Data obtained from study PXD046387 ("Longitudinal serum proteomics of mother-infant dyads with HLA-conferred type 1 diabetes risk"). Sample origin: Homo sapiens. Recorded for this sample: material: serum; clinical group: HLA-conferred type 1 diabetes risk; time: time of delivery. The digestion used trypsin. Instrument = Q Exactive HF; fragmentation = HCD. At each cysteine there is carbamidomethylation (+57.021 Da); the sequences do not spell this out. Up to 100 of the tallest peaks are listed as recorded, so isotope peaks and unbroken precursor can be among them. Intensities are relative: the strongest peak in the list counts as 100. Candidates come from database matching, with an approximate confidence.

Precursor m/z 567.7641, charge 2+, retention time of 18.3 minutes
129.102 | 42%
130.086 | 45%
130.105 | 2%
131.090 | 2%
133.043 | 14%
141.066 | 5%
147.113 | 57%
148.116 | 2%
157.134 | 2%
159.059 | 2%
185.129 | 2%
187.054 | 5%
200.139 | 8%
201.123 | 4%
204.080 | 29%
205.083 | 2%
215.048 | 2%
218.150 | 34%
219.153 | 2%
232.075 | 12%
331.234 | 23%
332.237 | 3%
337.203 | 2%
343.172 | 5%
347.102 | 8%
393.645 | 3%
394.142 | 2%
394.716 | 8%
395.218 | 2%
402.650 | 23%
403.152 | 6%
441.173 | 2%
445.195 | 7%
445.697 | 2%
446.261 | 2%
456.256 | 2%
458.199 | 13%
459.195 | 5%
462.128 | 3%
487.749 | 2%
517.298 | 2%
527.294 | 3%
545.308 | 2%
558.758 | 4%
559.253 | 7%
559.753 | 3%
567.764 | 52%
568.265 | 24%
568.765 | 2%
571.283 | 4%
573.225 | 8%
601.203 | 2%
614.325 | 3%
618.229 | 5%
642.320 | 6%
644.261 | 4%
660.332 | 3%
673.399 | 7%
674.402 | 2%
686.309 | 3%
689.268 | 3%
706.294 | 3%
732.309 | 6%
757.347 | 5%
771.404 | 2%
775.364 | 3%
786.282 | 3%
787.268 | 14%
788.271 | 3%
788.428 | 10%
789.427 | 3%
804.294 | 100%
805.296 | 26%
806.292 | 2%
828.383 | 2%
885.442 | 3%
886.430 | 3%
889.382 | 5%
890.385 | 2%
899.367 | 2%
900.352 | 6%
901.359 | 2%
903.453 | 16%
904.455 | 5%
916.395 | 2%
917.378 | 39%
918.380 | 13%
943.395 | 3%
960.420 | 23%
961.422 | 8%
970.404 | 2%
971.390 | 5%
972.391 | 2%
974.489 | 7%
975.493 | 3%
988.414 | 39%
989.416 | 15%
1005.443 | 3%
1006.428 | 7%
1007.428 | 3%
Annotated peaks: y1 at 147.113, y2 at 218.150, y3 at 331.234, y4 at 446.261, y5 at 517.298, y6 at 673.399, y6^2 at 337.203, y7 at 788.428, y7^2 at 394.716, y8 at 903.453, y9 at 974.489, y9^2 at 487.749, b2 at 232.075, b3 at 347.102, b4 at 462.128, b5 at 618.229, b6 at 689.268, b7 at 804.294, b7^2 at 402.650, b8 at 917.378, b8^2 at 459.195, b9 at 988.414, y1-H2O at 129.102, y1-NH3 at 130.086, y2-H2O at 200.139, y2-NH3 at 201.123, y7-NH3 at 771.404, y8-H2O at 885.442, y8-NH3 at 886.430, b5-NH3 at 601.203, b7-H2O at 786.282, b7-NH3 at 787.268, b7-H2O^2 at 393.645, b8-H2O at 899.367, b8-NH3 at 900.352, b9-H2O at 970.404, b9-NH3 at 971.390, a1 at 133.043, a2 at 204.080, a8 at 889.382, a9 at 960.420, p-H2O^2 at 558.758, p-NH3^2 at 559.253, p^2 at 567.764, int(LA-CO) at 157.134, int(LA) at 185.129, int(DRA) at 343.172, int(RADL) at 456.256, int(ADDR) at 458.199, y1-H2O M+1 at 130.105, y1-NH3 M+1 at 131.090, y1 M+1 at 148.116, a2 M+1 at 205.083, y2 M+1 at 219.153, y3 M+1 at 332.237, b7-H2O^2 M+1 at 394.142, y7^2 M+1 at 395.218, b7^2 M+1 at 403.152, p-NH3^2 M+1 at 559.753, p^2 M+1 at 568.265, p^2 M+2 at 568.765, y6 M+1 at 674.402, b7-NH3 M+1 at 788.271, y7 M+1 at 789.427, b7 M+1 at 805.296, b7 M+2 at 806.292, a8 M+1 at 890.385, b8-NH3 M+1 at 901.359, y8 M+1 at 904.455, b8 M+1 at 918.380, a9 M+1 at 961.422, b9-NH3 M+1 at 972.391, y9 M+1 at 975.493, b9 M+1 at 989.416
Best match: CADDRADLAK
Certainty: 0.99
Other possibilities: -
Chemical formula: C44H75N15O18S; Monoisotopic mass: 1133.5135 Da; Error: +0.1 ppm; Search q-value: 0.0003; Neutral mass: 1133.514 Da; Specificity: one end was not made by the enzyme; Residues the ladder does not order: none